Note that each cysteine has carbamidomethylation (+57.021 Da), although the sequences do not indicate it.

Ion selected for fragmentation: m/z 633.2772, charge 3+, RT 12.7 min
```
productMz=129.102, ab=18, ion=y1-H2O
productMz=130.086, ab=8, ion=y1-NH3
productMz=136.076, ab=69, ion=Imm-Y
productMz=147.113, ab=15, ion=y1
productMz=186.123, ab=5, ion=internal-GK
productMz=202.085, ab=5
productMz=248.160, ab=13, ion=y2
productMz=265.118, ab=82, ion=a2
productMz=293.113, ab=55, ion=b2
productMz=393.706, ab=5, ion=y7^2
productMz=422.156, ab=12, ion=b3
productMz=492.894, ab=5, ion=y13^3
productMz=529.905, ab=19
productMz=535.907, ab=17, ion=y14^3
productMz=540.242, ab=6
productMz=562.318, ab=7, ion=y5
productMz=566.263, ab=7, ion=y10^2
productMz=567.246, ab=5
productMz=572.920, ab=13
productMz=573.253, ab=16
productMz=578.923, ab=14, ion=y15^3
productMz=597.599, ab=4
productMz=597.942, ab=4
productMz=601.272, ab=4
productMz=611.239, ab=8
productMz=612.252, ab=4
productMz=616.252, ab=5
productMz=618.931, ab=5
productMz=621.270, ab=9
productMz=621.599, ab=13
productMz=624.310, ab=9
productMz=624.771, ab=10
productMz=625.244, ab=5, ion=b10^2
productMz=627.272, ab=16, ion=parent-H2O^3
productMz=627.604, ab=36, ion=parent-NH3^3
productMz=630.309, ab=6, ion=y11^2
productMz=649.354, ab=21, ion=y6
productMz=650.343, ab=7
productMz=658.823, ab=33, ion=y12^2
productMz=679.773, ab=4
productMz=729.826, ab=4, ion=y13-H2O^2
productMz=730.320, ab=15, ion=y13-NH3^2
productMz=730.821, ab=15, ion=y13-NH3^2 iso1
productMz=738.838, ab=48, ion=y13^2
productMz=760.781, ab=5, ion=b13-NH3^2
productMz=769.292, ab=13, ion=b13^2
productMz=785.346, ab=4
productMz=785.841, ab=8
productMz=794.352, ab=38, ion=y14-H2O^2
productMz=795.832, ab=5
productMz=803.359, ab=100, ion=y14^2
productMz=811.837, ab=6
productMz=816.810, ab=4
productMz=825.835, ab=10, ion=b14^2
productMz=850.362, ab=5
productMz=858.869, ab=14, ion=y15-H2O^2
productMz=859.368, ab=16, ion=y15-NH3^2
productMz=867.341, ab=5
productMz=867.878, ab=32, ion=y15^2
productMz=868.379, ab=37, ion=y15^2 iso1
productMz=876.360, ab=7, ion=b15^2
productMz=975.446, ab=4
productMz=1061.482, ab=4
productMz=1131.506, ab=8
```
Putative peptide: YEECGKACNHSSNLTK, probability 0.99
Modified residues: only the fixed ones
Elemental formula: C76H120N24O29S2
Calculated monoisotopic mass: 1896.8094 Da
Precursor error: +0.2 ppm
Intensity explained: 80%
Cleavages seen: 12 of 15
Residues whose order the peaks leave open: A7-N9, S12-N13

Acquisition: Conditions of this sample: run type: standard. Fragmentation = HCD. Sample: chemically synthesised peptides.